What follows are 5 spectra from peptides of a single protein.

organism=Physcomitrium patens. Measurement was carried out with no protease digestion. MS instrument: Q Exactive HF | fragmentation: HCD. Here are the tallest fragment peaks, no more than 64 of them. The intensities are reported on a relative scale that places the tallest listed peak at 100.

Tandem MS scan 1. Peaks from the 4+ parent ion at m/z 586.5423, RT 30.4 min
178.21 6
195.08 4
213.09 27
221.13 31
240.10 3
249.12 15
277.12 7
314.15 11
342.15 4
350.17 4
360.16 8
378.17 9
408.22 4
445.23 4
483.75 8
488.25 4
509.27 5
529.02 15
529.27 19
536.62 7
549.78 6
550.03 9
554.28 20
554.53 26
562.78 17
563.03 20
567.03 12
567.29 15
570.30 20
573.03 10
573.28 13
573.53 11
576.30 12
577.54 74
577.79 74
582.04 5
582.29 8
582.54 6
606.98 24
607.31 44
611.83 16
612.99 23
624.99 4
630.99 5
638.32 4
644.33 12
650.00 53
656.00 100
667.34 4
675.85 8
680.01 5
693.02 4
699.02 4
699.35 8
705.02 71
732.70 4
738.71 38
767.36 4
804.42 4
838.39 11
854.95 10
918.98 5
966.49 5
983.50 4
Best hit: (+42.01)-STFEQTKEQAGKKAEETKGFG (confidence 0.99)
Peak identities: 213.09 = b_2-H2O | 221.13 = internal TF-CO | 249.12 = internal TF | 277.12 = internal FE | 350.17 = a_3 | 360.16 = b_3-H2O | 378.17 = b_3 | 408.22 = y_4 | 483.75 = y_9++ | 509.27 = y_5 | 529.02 = y_19++++ | 529.27 = y_19++++ M+1 | 536.62 = y_15+++ | 554.28 = y_20++++ | 554.53 = y_20++++ M+1 | 570.30 = y_16+++ | 576.30 = y_11++ | 582.04 = precursor-H2O++++ | 582.29 = precursor-H2O++++ M+1 | 582.54 = precursor-H2O++++ M+2 | 611.83 = y_12++ | 612.99 = y_17+++ | 638.32 = y_6 | 656.00 = y_18+++ | 667.34 = y_13-NH3++ | 675.85 = y_13++ | 705.02 = y_19+++ | 738.71 = y_20+++ | 767.36 = y_7 | 804.42 = y_15++ | 838.39 = y_8 | 854.95 = y_16++ | 918.98 = y_17++ | 966.49 = y_9 | 983.50 = y_18++

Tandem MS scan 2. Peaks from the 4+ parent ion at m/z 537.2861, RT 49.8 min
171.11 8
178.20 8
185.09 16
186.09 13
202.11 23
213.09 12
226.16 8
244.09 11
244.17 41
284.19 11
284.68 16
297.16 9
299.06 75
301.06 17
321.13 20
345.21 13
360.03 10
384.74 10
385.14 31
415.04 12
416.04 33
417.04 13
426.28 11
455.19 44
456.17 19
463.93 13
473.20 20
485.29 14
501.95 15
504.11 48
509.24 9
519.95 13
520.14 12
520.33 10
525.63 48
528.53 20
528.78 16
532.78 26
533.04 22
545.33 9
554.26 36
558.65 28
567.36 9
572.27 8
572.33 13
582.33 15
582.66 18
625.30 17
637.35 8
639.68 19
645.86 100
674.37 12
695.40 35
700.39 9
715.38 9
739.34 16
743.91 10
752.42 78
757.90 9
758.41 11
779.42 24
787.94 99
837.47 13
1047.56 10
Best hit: QTGDAVANVFNRAKETVTPK (confidence 0.99)
Peak identities: 171.11 = internal AV | 186.09 = internal AN | 213.09 = b_2-NH3 | 226.16 = y_2-H2O | 244.09 = internal GDA | 244.17 = y_2 | 345.21 = y_3 | 385.14 = b_4-NH3 | 426.28 = y_4-H2O | 455.19 = b_5-H2O | 456.17 = b_5-NH3 | 463.93 = y_12+++ | 473.20 = b_5 | 485.29 = internal RAKE | 501.95 = y_13+++ | 525.63 = y_14+++ | 532.78 = precursor-H2O++++ | 533.04 = precursor-NH3++++ | 545.33 = y_5 | 554.26 = b_6-H2O | 558.65 = y_15+++ | 572.27 = b_6 | 572.33 = y_10++ | 582.33 = y_16+++ | 582.66 = y_16+++ M+1 | 625.30 = b_7-H2O | 637.35 = y_11-NH3++ | 639.68 = y_18+++ | 645.86 = y_11++ | 674.37 = y_6 | 695.40 = y_12++ | 739.34 = b_8-H2O | 743.91 = y_13-NH3++ | 752.42 = y_13++ | 779.42 = y_14-NH3++ | 787.94 = y_14++ | 837.47 = y_15++

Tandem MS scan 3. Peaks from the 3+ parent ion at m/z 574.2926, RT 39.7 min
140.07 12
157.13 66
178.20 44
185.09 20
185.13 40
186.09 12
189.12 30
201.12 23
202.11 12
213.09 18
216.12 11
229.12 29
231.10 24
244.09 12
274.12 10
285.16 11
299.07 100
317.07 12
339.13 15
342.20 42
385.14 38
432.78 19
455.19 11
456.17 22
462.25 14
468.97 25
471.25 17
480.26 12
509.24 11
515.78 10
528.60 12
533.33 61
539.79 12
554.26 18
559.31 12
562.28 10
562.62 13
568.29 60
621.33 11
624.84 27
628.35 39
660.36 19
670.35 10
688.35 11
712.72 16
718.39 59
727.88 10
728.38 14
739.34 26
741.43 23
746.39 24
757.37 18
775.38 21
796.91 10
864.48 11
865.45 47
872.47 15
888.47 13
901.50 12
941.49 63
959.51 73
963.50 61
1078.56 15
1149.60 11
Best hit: QTGDAVANVFNRAKET (confidence 0.99)
Peak identities: 213.09 = b_2-NH3 | 231.10 = y_2-H2O | 244.09 = internal GDA | 285.16 = internal VAN | 385.14 = b_4-NH3 | 455.19 = b_5-H2O | 456.17 = b_5-NH3 | 539.79 = y_9++ | 554.26 = b_6-H2O | 568.29 = precursor-H2O+++ | 624.84 = y_11++ | 660.36 = y_12++ | 718.39 = y_6 | 727.88 = b_14-H2O++ | 728.38 = b_14-H2O++ M+1 | 739.34 = b_8-H2O | 746.39 = y_14++ | 796.91 = y_15++ | 865.45 = y_7 | 1078.56 = y_9 | 1149.60 = y_10

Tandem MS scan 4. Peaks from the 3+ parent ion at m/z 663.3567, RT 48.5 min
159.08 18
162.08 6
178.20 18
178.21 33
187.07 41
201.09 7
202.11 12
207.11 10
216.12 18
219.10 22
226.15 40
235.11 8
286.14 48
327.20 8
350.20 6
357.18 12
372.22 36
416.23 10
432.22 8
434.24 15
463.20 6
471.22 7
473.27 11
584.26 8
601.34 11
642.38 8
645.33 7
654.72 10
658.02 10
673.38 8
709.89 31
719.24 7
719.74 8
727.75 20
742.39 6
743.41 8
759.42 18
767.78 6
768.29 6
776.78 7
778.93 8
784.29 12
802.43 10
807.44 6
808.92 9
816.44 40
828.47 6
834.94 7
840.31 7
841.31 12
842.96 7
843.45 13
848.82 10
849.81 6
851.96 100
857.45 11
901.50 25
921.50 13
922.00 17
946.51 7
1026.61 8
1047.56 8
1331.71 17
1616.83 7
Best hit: DAVANVFNRAKETVTPKQ (confidence 0.99)
Peak identities: 159.08 = a_2 | 187.07 = b_2 | 226.15 = internal PK | 286.14 = b_3 | 327.20 = internal TPK | 357.18 = b_4 | 372.22 = y_3 | 432.22 = internal ANVF | 471.22 = b_5 | 473.27 = y_4 | 601.34 = y_16+++ | 673.38 = y_6 | 709.89 = y_12++ | 759.42 = y_13++ | 802.43 = y_7 | 807.44 = y_14-H2O++ | 808.92 = b_15++ | 816.44 = y_14++ | 842.96 = y_15-H2O++ | 843.45 = y_15-NH3++ | 851.96 = y_15++ | 857.45 = b_16++ | 901.50 = y_16++ | 921.50 = b_17++ | 922.00 = b_17++ M+1 | 1616.83 = b_15

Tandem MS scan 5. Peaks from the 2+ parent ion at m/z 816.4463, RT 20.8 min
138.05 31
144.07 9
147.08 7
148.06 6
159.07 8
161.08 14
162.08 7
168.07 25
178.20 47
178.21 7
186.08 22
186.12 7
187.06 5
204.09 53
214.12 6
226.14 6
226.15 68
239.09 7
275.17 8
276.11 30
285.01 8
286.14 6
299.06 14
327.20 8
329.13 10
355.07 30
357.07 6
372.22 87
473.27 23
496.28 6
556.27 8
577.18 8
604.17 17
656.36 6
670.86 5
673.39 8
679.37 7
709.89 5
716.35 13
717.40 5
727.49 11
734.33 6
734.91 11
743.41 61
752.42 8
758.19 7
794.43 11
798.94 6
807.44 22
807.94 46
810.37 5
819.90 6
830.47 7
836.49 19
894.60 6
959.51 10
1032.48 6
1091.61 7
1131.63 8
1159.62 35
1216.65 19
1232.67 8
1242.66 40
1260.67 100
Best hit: NVFNRAKETVTPKQ (confidence 0.99)
Peak identities: 147.08 = y_1 | 186.12 = a_2 | 214.12 = b_2 | 226.15 = internal PK | 275.17 = y_2 | 327.20 = internal TPK | 372.22 = y_3 | 473.27 = y_4 | 656.36 = y_6-NH3 | 673.39 = y_6 | 679.37 = b_12++ | 709.89 = y_12++ | 734.91 = b_13-NH3++ | 743.41 = b_13++ | 807.44 = precursor-H2O++ | 807.94 = precursor-NH3++ | 830.47 = b_7 | 959.51 = b_8 | 1131.63 = a_10 | 1159.62 = b_10 | 1232.67 = a_11 | 1242.66 = b_11-H2O | 1260.67 = b_11

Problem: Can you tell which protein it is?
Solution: Uncharacterized protein (LOC112280824, A9TMN8).

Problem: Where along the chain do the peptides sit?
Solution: STFEQTKEQAGKKAEETKGFG (2-22), QTGDAVANVFNRAKET (177-192), QTGDAVANVFNRAKETVTPK (177-196), DAVANVFNRAKETVTPKQ (180-197), NVFNRAKETVTPKQ (184-197).

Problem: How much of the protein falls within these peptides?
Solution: Covered residues: 42/197 (21%).